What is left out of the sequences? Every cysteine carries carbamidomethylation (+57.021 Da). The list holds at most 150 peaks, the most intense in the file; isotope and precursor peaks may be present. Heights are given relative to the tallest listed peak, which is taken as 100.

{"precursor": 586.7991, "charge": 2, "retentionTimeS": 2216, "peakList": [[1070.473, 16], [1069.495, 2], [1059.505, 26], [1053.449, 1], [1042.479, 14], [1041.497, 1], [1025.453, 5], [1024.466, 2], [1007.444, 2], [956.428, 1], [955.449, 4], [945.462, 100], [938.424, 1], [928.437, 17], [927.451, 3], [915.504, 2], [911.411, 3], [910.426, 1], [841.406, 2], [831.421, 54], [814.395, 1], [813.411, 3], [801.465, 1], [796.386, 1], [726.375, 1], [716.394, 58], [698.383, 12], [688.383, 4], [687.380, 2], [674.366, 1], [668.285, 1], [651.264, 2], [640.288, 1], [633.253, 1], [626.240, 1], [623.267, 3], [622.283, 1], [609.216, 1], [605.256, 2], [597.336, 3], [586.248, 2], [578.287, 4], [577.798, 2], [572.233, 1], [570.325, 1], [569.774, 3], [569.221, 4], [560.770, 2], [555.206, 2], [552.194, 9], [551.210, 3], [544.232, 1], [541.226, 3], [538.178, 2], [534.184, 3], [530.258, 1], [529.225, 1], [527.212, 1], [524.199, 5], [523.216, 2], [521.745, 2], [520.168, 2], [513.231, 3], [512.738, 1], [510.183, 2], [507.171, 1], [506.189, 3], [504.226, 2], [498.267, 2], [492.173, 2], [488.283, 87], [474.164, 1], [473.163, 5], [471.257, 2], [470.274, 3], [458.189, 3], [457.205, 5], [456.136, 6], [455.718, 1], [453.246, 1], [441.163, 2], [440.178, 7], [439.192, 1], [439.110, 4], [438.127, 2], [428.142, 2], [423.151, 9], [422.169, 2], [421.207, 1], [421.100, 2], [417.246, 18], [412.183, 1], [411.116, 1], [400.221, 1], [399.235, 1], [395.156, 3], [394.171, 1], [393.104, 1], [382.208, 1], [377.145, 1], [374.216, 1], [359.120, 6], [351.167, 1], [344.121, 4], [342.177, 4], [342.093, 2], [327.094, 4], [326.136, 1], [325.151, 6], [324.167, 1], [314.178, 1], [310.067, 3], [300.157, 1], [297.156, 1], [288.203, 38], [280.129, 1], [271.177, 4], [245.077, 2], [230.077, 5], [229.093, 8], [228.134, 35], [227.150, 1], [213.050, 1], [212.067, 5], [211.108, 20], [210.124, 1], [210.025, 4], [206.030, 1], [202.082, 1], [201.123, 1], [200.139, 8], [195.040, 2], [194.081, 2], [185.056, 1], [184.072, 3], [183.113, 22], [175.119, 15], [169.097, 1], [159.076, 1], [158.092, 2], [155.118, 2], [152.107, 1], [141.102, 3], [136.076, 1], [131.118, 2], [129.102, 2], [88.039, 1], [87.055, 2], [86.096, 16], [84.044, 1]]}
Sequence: LNNDEVAELR
Reliability: high, 99%
Chemical formula: C48H81N15O19
Theoretical neutral mass: 1171.5833 Da
Precursor error: +0.3 ppm
Share of listed intensity explained: 72%
Cleavages seen: 8 of 9
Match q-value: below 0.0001
Protein's organism: Pisum sativum
Precursor neutral mass: 1171.584 Da
Interpreted peaks:
84.04 imm. E-H2O
86.10 imm. L/I
87.06 imm. N
88.04 imm. D
158.09 y1-NH3
175.12 y1
200.14 a2
202.08 internal ND-CO
210.12 b2-H2O
211.11 b2-NH3
228.13 b2
229.09 internal NN
230.08 internal ND
245.08 internal DE
271.18 y2-NH3
288.20 y2
300.16 internal EVA
324.17 b3-H2O
325.15 b3-NH3
342.18 b3
344.12 internal NND
359.12 internal NDE
399.24 y3-H2O
400.22 y3-NH3
417.25 y3
439.19 b4-H2O
440.18 b4-NH3
457.21 b4
458.19 internal NDEV
470.27 y4-H2O
471.26 y4-NH3
473.16 internal NNDE
474.16 internal NNDE M+1
488.28 y4
521.75 y9-NH3^2
530.26 y9^2
569.22 b5-NH3
570.33 y5-NH3
577.80 precursor-H2O^2
578.29 precursor-NH3^2
668.29 b6-NH3
698.38 y6-H2O
716.39 y6
813.41 y7-H2O
814.40 y7-NH3
831.42 y7
927.45 y8-H2O
928.44 y8-NH3
945.46 y8
1041.50 y9-H2O
1042.48 y9-NH3
1059.51 y9

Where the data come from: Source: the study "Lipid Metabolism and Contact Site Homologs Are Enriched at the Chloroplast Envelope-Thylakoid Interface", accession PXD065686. Species sampled: Lathyrus oleraceus. Sample details: material: chloroplast membrane fraction; extract: sucrose gradient membrane fraction, in-gel tryptic digest. The protease used was trypsin. Instrument used: Orbitrap Eclipse.